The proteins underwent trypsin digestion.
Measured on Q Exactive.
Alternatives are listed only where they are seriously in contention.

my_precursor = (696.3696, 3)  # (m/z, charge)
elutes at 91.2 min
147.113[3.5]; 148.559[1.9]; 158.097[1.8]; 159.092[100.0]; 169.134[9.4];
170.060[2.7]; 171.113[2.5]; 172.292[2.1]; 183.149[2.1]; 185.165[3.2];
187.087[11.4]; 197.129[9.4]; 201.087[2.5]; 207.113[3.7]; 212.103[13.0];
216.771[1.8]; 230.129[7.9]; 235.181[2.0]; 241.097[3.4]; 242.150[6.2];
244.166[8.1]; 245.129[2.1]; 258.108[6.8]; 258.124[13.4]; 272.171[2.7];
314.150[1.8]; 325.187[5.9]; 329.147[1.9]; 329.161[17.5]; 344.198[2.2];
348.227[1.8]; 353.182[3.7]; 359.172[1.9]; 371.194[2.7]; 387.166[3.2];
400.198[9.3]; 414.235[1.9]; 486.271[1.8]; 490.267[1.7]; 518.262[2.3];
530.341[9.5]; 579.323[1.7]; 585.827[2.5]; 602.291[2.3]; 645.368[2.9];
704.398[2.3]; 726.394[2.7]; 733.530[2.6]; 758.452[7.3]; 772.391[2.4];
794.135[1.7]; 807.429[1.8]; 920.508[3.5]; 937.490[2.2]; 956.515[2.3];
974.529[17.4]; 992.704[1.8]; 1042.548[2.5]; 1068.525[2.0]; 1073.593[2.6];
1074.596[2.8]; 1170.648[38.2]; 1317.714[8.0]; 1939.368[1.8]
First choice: AAWAEAGLFPVSELDNLRK, strong
Theoretical neutral mass: 2086.0847 Da
Neutral mass: 2086.087 Da
Termini: one end was not made by the enzyme
Residues whose order the peaks leave open: A1-W3, E5-L8, S12-E13, N16-R18
Fragment annotation:
147.113[3.5] "y1"; 148.559[1.9] "?"; 158.097[1.8] "?"; 159.092[100.0] "Imm-W"; 169.134[9.4] "internal PV-CO";
170.060[2.7] "?"; 171.113[2.5] "internal GL"; 172.292[2.1] "?"; 183.149[2.1] "?"; 185.165[3.2] "?";
187.087[11.4] "?"; 197.129[9.4] "internal PV"; 201.087[2.5] "internal AE"; 207.113[3.7] "?"; 212.103[13.0] "?";
216.771[1.8] "?"; 230.129[7.9] "internal AW-CO"; 235.181[2.0] "?"; 241.097[3.4] "?"; 242.150[6.2] "internal AGL";
244.166[8.1] "?"; 245.129[2.1] "internal FP"; 258.108[6.8] "internal EAG"; 258.124[13.4] "internal AW"; 272.171[2.7] "?";
314.150[1.8] "?"; 325.187[5.9] "?"; 329.147[1.9] "internal AEAG"; 329.161[17.5] "b3"; 344.198[2.2] "internal FPV";
348.227[1.8] "?"; 353.182[3.7] "?"; 359.172[1.9] "?"; 371.194[2.7] "internal EAGL"; 387.166[3.2] "internal WAE";
400.198[9.3] "b4"; 414.235[1.9] "?"; 486.271[1.8] "?"; 490.267[1.7] "?"; 518.262[2.3] "?";
530.341[9.5] "y4"; 579.323[1.7] "?"; 585.827[2.5] "y10²⁺"; 602.291[2.3] "?"; 645.368[2.9] "y5";
704.398[2.3] "?"; 726.394[2.7] "?"; 733.530[2.6] "?"; 758.452[7.3] "y6"; 772.391[2.4] "?";
794.135[1.7] "?"; 807.429[1.8] "?"; 920.508[3.5] "?"; 937.490[2.2] "?"; 956.515[2.3] "y8-H2O";
974.529[17.4] "y8"; 992.704[1.8] "?"; 1042.548[2.5] "?"; 1068.525[2.0] "?"; 1073.593[2.6] "y9";
1074.596[2.8] "y9 isotope"; 1170.648[38.2] "y10"; 1317.714[8.0] "y11"; 1939.368[1.8] "?"